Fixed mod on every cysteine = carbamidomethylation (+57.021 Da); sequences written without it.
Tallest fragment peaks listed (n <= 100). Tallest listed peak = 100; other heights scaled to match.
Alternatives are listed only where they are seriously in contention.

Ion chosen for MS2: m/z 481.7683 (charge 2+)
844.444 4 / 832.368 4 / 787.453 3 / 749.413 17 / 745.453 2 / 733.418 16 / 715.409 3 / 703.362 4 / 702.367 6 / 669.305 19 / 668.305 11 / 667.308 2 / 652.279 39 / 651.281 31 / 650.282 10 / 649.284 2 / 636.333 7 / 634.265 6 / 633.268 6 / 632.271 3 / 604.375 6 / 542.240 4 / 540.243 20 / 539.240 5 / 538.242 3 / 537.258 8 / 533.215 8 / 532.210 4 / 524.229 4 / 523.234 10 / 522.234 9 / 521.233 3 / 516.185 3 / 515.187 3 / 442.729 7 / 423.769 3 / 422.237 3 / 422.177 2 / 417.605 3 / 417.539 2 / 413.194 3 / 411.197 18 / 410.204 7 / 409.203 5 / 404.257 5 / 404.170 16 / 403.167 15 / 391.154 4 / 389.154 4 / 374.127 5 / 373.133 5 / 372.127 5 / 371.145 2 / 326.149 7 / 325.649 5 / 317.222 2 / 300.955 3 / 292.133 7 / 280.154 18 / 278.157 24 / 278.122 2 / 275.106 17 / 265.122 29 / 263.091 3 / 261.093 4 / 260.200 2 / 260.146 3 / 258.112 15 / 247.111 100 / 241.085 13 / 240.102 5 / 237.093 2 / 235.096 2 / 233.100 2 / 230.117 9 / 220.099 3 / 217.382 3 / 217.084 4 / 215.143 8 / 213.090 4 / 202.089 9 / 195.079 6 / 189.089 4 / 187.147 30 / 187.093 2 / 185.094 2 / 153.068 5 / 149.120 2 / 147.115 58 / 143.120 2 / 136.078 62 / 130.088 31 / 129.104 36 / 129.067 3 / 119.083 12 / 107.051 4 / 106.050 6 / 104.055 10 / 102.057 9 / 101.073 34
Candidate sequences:
* TQESISGIK | 90%
Mods: none
Theoretical neutral mass: 961.5080 Da
Mass error: +14.6 ppm
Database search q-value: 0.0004
Neutral mass: 961.522 Da
Matched peaks: 147.12 y1 | 129.10 y1-H2O | 101.07 Imm-Q | 130.09 y1-NH3 | 733.42 y7 | 102.06 Imm-E | 230.12 b2 | 604.38 y6 | 404.26 y4 | 213.09 b2-NH3 | 844.44 y8-NH3 | 422.24 y8-H2O++ | 715.41 y7-H2O | 260.20 y2 | 317.22 y3

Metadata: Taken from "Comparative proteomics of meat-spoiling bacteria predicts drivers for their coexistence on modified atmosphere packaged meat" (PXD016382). Experimental condition: material: bacterial cells; medium: meat simulation medium; time: exponential growth phase. The protease here was trypsin. The spectra come from Q Exactive HF-X, and fragmentation was by HCD.